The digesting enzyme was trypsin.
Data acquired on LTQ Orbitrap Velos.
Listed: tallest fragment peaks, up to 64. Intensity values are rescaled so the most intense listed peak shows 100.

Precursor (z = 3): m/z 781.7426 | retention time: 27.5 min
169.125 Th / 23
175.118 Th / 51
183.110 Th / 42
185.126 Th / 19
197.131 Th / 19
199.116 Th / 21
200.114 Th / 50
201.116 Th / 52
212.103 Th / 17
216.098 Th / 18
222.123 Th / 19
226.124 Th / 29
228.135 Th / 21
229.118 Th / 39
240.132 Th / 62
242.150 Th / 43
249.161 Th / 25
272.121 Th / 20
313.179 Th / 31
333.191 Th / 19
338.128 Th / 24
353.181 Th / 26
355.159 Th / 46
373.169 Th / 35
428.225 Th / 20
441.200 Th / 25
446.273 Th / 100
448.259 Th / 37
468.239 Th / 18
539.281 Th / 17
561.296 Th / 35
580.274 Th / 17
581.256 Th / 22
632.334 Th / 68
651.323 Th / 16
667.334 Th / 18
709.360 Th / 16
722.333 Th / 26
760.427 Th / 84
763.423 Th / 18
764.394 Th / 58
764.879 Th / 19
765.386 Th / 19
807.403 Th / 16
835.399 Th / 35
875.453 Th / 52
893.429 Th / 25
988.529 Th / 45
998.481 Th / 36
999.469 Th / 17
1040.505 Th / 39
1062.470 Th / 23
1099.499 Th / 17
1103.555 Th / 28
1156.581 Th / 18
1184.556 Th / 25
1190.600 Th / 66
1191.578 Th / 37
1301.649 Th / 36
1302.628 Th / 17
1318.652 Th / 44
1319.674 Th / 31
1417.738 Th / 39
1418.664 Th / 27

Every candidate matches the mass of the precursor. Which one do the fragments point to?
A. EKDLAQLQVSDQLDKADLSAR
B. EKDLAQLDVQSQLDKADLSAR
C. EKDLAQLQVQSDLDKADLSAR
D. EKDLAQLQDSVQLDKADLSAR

Option C: EKDLAQLQVQSDLDKADLSAR. Matched b and y ions by option: 12 for A, 9 for B, 14 for C and 11 for D.

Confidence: confident, 99%
Annotation: 175.118 [y1], 185.126 [int(LA)], 216.098 [int(QS)], 228.135 [int(QV)], 229.118 [int(DL)], 240.132 [b2-H2O], 242.150 [int(QL)], 333.191 [y3], 355.159 [b3-H2O], 373.169 [b3], 446.273 [y4], 468.239 [b4-H2O], 539.281 [b5-H2O], 561.296 [y5], 632.334 [y6], 651.323 [y12-NH3(2+)], 667.334 [b6-H2O], 709.360 [y13(2+)], 760.427 [y7], 764.394 [y14-H2O(2+)], 764.879 [y14-NH3(2+)], 765.386 [y14-NH3(2+) iso1], 875.453 [y8], 988.529 [y9], 1103.555 [y10], 1190.600 [y11], 1301.649 [y12-NH3], 1318.652 [y12], 1417.738 [y13]